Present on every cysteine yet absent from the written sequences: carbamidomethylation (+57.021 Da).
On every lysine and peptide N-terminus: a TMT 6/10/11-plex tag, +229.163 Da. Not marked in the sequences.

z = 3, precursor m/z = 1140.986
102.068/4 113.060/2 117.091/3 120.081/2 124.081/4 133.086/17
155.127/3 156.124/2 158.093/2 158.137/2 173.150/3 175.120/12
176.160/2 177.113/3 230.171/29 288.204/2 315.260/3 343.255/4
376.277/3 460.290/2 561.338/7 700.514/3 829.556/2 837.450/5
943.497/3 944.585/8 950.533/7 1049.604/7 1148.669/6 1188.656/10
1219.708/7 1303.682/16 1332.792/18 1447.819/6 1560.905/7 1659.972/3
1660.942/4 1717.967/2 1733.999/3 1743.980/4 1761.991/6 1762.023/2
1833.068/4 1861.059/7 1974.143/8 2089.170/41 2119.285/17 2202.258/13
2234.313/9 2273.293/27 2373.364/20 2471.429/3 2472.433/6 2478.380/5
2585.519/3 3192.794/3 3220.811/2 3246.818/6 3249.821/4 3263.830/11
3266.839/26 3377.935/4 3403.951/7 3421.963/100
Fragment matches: 175.120 (y1 +R), 288.204 (y2 +L), 460.290 (y4 +AT), 561.338 (y5 +T), 837.450 (y7 +FE), 950.533 (y8 +L), 1049.604 (y9 +V), 1148.669 (y10 +V), 1219.708 (y11 +A), 1332.792 (y12 +L), 1447.819 (y13 +D), 1560.905 (y14 +L), 1659.972 (y15 +V), 343.255 (b1 +I), 700.514 (b2 +K), 829.556 (b3 +E), 944.585 (b4 +D), 1188.656 (b6 +ED), 1303.682 (b7 +D), 1660.942 (b8 +K), 1761.991 (b9 +T), 1861.059 (b10 +V), 1974.143 (b11 +L), 2089.170 (b12 +D), 2202.258 (b13 +L), 2273.293 (b14 +A), 2471.429 (b16 +VV), 3246.818 (b23), 158.093 (y1-NH3), 1743.980 (b9-H2O), 315.260 (a1), 1733.999 (a9), 1833.068 (a10), 120.081 (imm. F), 230.171 (cleaved tag), 2472.433 (b16 iso1)
ID: IKEDEDDKTVLDLAVVLFETATLR
How sure: confident, 99%
Could also be: none found
Elemental formula: C145[13C]12H261N32[15N]3O48
Taxon: Homo sapiens
Measured neutral mass: 3419.936 Da

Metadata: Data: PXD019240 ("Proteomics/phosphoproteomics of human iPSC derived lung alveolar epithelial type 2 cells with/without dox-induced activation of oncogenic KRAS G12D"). The sample material stems from Homo sapiens. Conditions of this sample: strain: iPSC line with NKX2-1 GFP and SFTPC tdTomato reporters; material: iPSC-derived alveolar epithelial type 2 cells; genotype: doxycycline-inducible KRAS G12D in AAVS1; extract: whole proteome; tmt mix: doxycycline vs vehicle. Protease: trypsin. Data were collected on Q Exactive HF-X. Fragment peaks have been charge-reduced to 1+ wherever their charge could be determined.